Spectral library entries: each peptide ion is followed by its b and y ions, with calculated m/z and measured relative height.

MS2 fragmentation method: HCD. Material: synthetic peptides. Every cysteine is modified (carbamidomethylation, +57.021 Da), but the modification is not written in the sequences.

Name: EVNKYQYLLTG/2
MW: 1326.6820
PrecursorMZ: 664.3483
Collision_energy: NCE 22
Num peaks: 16
177.087 100 y2
229.118 15 b2
290.171 34 y3
463.224 24 b7++
471.256 7 b4
519.766 73 b8++
550.293 6 y9++
566.318 8 y5
576.308 39 b9++
626.832 62 b10++
634.320 11 b5
762.378 17 b6
925.441 30 b7
1038.526 72 b8
1099.578 16 y9
1151.609 65 b9

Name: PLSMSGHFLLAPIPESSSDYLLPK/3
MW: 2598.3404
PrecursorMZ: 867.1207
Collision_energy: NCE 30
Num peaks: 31
147.113 7 y1
211.144 24 b2
244.166 66 y2
298.176 3 b3
355.668 13 b7++
357.250 15 y3
429.202 46 b8++
470.334 6 y4
485.744 55 b9++
542.286 43 b10++
569.785 3 y10++
577.805 26 b11++
618.311 84 y11++
626.331 22 b12++
633.397 14 y5
710.329 17 b7
723.380 2 y13++
835.456 9 y7
857.397 32 b8
922.488 13 y8
926.469 2 b18++
970.482 36 b9
1009.520 43 y9
1083.566 39 b10
1138.563 19 y10
1154.603 100 b11
1235.615 99 y11
1251.655 6 b12
1348.699 3 y12
1364.740 25 b13
1445.752 11 y13

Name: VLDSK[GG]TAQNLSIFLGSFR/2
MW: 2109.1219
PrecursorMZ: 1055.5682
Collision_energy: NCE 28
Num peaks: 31
175.119 11 y1
213.160 5 b2
322.187 7 y2
328.187 9 b3
409.219 12 y3
415.219 5 b4
466.241 72 y4
579.325 39 y5
657.357 32 b5
726.393 100 y6
727.394 21 y13++
758.404 23 b6
829.441 22 b7
839.477 34 y7
848.462 15 y14++
891.979 36 y15++
926.509 84 y8
949.492 38 y16++
957.500 21 b8
1006.034 10 y17++
1039.594 40 y9
1071.543 12 b9
1153.636 63 y10
1184.627 28 b10
1271.659 10 b11
1281.695 51 y11
1352.732 64 y12
1384.743 25 b12
1453.780 78 y13
1531.812 10 b13
1644.896 14 b14

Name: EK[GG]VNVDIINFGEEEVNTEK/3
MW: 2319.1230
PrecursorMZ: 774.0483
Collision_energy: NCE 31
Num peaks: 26
147.113 9 y1
276.155 5 y2
372.188 9 b2
377.203 11 y3
400.201 10 b6++
456.743 6 b7++
471.256 11 b3
491.246 28 y4
513.285 3 b8++
570.306 3 b9++
585.299 4 b4
590.314 19 y5
591.270 6 y10++
643.841 3 b10++
684.367 10 b5
719.357 21 y6
799.394 46 b6
848.400 36 y7
912.479 60 b7
977.442 24 y8
1025.563 14 b8
1034.464 100 y9
1139.605 7 b9
1181.532 24 y10
1295.575 25 y11
1408.659 5 y12

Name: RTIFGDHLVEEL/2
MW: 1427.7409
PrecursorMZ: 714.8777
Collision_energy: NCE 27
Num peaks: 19
132.102 7 y1
261.145 6 y2
371.240 3 b3
390.187 8 y3
414.212 58 b7++
470.754 77 b8++
489.255 5 y4
518.309 3 b4
520.288 62 b9++
584.809 94 b10++
602.340 2 y5
649.330 100 b11++
690.357 14 b6
739.398 4 y6
827.416 18 b7
940.500 17 b8
1039.568 18 b9
1058.515 1 y9
1168.611 4 b10

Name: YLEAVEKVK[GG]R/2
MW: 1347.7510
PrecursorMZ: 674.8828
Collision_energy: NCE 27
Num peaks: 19
175.119 21 y1
277.155 55 b2
406.197 34 b3
417.257 18 y2
436.769 6 y6++
472.288 38 y7++
477.234 35 b4
516.325 25 y3
536.809 97 y8++
576.303 15 b5
593.351 46 y9++
644.420 51 y4
705.345 6 b6
773.463 100 y5
872.531 63 y6
932.509 6 b8
943.568 65 y7
1072.611 87 y8
1174.647 10 b9

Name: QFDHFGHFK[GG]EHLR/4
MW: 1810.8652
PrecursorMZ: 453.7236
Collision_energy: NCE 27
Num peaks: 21
175.119 29 y1
213.135 12 y3++
288.203 32 y2
360.861 37 y7+++
379.869 20 y8+++
398.725 19 y5++
425.262 44 y3
428.891 62 y9+++
472.259 100 y6++
474.578 82 y10+++
512.920 79 y11+++
528.220 5 b4
540.789 50 y7++
546.592 4 b12+++
554.305 43 y4
561.943 53 y12+++
569.299 75 y8++
642.833 70 y9++
711.363 9 y10++
796.442 21 y5
943.511 21 y6

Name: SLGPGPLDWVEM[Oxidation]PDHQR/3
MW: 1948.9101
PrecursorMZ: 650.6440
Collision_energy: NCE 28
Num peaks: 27
175.119 4 y1
201.123 33 b2
220.622 3 y3++
258.145 12 b3
303.178 5 y2
326.662 9 y5++
400.179 8 y6++
412.219 3 b5
440.236 15 y3
464.701 6 y7++
514.235 8 y8++
555.263 1 y4
607.275 14 y9++
652.316 44 y5
664.788 15 y10++
721.330 6 y11++
737.383 1 b8
769.856 36 y12++
798.367 46 y13++
799.352 25 y6
846.894 37 y14++
875.404 100 y15++
923.462 1 b9
928.394 15 y7
1027.463 8 y8
1213.542 7 y9
1328.569 3 y10

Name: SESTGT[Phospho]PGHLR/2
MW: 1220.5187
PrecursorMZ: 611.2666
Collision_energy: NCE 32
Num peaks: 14
175.119 13 y1
217.082 44 b2
288.203 8 y2
290.172 3 y5++
304.114 8 b3
409.189 5 y7++
425.262 5 y3
459.713 9 y8++
482.283 5 y4
503.229 9 y9++
579.336 100 y5
817.372 14 y7
918.419 9 y8
1005.451 22 y9

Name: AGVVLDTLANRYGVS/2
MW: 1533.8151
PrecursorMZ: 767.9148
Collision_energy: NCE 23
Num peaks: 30
106.050 2 y1
205.118 17 y2
228.134 55 b3
262.140 13 y3
327.203 65 b4
425.203 26 y4
440.287 43 b5
555.314 21 b6
555.817 26 b11++
581.304 19 y5
604.817 5 y11++
637.349 11 b12++
654.351 14 y12++
656.361 24 b7
665.859 68 b13++
695.347 56 y6
703.886 2 y13++
715.394 39 b14++
766.384 100 y7
769.445 24 b8
840.483 15 b9
879.468 31 y8
954.525 4 b10
980.516 35 y9
1095.543 74 y10
1110.627 26 b11
1208.627 54 y11
1273.690 16 b12
1307.695 10 y12
1330.711 16 b13

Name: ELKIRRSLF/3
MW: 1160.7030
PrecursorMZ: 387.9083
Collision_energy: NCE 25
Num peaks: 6
166.086 31 y1
339.706 8 y5++
396.248 54 y6++
460.295 100 y7++
498.819 38 b8++
516.837 31 y8++